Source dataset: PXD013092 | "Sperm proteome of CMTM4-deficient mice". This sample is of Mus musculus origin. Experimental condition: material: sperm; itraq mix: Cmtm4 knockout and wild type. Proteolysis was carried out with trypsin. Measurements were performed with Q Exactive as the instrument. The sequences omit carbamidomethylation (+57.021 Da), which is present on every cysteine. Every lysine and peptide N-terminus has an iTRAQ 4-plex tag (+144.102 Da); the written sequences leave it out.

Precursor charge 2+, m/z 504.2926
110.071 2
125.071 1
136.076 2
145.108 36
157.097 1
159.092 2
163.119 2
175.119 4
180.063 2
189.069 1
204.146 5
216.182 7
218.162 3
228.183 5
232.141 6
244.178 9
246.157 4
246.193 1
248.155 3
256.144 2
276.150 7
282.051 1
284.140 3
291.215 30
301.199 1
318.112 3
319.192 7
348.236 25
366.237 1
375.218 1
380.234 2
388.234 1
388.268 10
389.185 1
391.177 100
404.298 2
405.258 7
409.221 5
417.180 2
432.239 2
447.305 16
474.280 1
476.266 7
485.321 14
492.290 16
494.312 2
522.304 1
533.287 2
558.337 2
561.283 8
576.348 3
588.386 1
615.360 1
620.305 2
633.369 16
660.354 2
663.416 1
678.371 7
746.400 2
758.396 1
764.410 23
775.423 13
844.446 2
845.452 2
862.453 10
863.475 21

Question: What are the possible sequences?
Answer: VMGEVGK
Assignment confidence: confident, 99%
Alternative assignments: n/a

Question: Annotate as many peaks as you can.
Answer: 145.108 = cleaved tag, 291.215 = y1, 348.236 = y2, 764.410 = y6, 447.305 = y3, 633.369 = y5, 244.178 = b1, 561.283 = b4, 216.182 = a1, 576.348 = y4, 318.112 = int MGE, 660.354 = b5, 533.287 = a4, 432.239 = b3, 558.337 = y4-18, 417.180 = int MGEV, 746.400 = y6-18, 375.218 = b2, 615.360 = y5-18

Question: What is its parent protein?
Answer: ATP-citrate synthase (Acly, Q91V92), residues 390 to 396.

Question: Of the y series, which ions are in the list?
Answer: y1, y2, y3, y4, y5 and y6.

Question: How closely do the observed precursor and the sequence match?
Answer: Calculated m/z 504.2935 implies an error of -1.8 ppm.

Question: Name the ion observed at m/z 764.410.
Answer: The peak at m/z 764.410 comes from y6, that is, the last 6 residues (MGEVGK), charge 1+.